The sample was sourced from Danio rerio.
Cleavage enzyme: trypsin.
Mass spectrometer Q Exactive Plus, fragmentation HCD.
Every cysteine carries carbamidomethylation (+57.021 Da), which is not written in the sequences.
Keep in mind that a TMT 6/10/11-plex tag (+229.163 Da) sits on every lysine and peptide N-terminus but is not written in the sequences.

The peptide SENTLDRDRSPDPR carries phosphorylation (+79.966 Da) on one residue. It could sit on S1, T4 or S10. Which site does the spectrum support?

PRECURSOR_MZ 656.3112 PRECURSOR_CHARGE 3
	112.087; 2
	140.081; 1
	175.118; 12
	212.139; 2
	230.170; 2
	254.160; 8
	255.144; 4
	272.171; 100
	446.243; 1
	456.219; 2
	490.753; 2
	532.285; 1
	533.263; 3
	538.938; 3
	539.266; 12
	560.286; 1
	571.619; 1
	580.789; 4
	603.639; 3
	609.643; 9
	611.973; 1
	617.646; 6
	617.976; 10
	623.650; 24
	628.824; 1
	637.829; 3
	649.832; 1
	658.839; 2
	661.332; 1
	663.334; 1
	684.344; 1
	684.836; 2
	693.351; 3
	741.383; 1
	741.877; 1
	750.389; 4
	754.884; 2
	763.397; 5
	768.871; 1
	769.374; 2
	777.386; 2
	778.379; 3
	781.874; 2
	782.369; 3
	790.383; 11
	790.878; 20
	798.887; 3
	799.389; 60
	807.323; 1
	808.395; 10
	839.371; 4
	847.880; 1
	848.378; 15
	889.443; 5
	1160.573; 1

The modified site is S10, giving SENTLDRDRS[Phospho]PDPR. The ion evidence from b8++ at 580.789, b9++ at 658.839 and b6 at 889.443 matches a modified S10 and not a modification on T4. The modification must be on S10, not on S1, to fit b8++ at 580.789, b9++ at 658.839 and b6 at 889.443.

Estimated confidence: 99%
Peak labels: 175.118: y1 +R; 272.171: y2 +P; 446.243: b2 +SE; 560.286: b3 +N; 661.332: b4 +T; 889.443: b6 +LD; 1160.573: b8 +RD; 580.789: b8++; 658.839: b9++ +R; 848.378: b12++ +S[Phospho]PD; 254.160: y2-H2O; 255.144: y2-NH3; 490.753: y8-H3PO4++; 649.832: b9-H2O++; 693.351: b10-H3PO4++; 741.877: b11-H3PO4++; 799.389: b12-H3PO4++; 839.371: b12-H2O++; 623.650: parent-H3PO4+++; 112.087: immonium R-NH3; 230.170: whole tag